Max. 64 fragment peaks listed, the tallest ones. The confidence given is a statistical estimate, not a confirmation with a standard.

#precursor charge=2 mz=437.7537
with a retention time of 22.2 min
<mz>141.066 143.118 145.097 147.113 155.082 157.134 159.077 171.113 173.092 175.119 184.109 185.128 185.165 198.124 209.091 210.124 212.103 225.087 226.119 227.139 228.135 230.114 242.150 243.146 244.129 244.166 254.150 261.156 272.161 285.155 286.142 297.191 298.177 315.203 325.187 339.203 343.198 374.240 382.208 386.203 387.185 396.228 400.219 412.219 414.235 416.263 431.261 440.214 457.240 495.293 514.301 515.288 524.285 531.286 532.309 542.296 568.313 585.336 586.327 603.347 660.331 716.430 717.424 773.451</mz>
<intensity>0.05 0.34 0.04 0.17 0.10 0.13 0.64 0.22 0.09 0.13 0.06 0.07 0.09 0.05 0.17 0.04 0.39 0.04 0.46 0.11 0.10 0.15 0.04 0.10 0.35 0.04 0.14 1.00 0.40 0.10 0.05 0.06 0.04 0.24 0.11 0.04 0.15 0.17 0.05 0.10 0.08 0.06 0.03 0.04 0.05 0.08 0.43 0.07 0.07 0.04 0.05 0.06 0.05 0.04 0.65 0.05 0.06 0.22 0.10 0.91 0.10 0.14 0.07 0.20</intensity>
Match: TGLATGLNK
Confidence: high, 99%
Lower-ranked matches: none found
Chemical formula: C37H67N11O13
Theoretical neutral mass: 873.4920 Da
Error: +1.0 ppm
Intensity explained: 78%
Bond coverage: 8 of 8
Species: Madurella mycetomatis
Observed mass: 873.493 Da
Annotation: 147.11 is y1, 261.16 is y2, 374.24 is y3, 431.26 is y4, 532.31 is y5, 603.35 is y6, 716.43 is y7, 773.45 is y8, 159.08 is b2, 272.16 is b3, 343.20 is b4, 243.15 is y2-H2O, 244.13 is y2-NH3, 414.24 is y4-NH3, 514.30 is y5-H2O, 515.29 is y5-NH3, 585.34 is y6-H2O, 141.07 is b2-H2O, 254.15 is b3-H2O, 325.19 is b4-H2O, 244.17 is a3, 315.20 is a4, 143.12 is internal-GL-CO, 145.10 is internal-AT-CO, 155.08 is internal-AT-H2O, 157.13 is internal-LA-CO, 171.11 is internal-GL, 173.09 is internal-AT, 185.13 is internal-LA, 212.10 is internal-ATG-H2O, 228.14 is internal-LN, 230.11 is internal-ATG, 242.15 is internal-GLA, 285.16 is internal-GLN, 386.20 is internal-TGLN

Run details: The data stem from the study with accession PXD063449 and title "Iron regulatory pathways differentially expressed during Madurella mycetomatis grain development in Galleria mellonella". Organism of origin: Madurella mycetomatis. Recorded for this sample: strain: MM55; material: mycelia; treatment: iron limitation; time: 7 days; medium: iron-deplete yeast nitrogen base with glucose and glutamine, pH 6.5; extract: SDS lysate, FASP tryptic digest. For digestion, trypsin was used. For these measurements the instrument was Q Exactive and fragmentation was done by HCD.